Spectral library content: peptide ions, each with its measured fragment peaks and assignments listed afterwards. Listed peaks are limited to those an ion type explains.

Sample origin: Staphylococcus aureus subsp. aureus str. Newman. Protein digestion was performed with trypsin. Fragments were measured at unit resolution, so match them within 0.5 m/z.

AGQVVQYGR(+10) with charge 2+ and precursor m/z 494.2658
185.18[296] = y1
242.13[872] = y2
257.07[2581] = b3
328.19[1371] = a4
339.27[238] = b4-NH3
356.17[2920] = b4
405.21[3228] = y3
430.19[2257] = y7++
455.30[4004] = b5
458.67[1304] = y8++
485.05[3584] = p-H2O++
533.31[7104] = y4
566.38[456] = b6-NH3
583.36[1881] = b6
632.38[10000] = y5
633.30[181] = y5 M+1
729.28[520] = b7-NH3
731.44[5117] = y6
732.39[182] = y6 M+1
746.39[1351] = b7
803.54[307] = b8
Estimated probability: 99%

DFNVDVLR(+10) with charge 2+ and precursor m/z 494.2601
185.11[649] = y1
235.06[3911] = a2
263.09[2457] = b2
298.21[1635] = y2
359.12[640] = b3-H2O
377.12[2347] = b3
397.36[1157] = y3
436.76[654] = y7++
448.19[2068] = a4
476.29[5903] = b4
477.29[909] = b4 M+1
485.11[2991] = p-H2O++
512.38[10000] = y4
513.52[1348] = y4 M+1
591.24[438] = b5
611.41[4175] = y5
673.44[476] = b6-NH3
690.42[717] = b6
708.43[894] = y6-NH3
725.48[9697] = y6
786.45[458] = b7-NH3
803.37[728] = b7
Estimated probability: 99%

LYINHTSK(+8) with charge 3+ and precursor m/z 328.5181
136.03[399] = immonium Y
249.15[2803] = a2
277.10[1764] = b2
345.29[2039] = y6-H2O++
354.15[10000] = y6++
426.66[800] = y7-H2O++
435.74[4788] = y7++
480.37[204] = y4
594.32[279] = y5
Estimated probability: 99%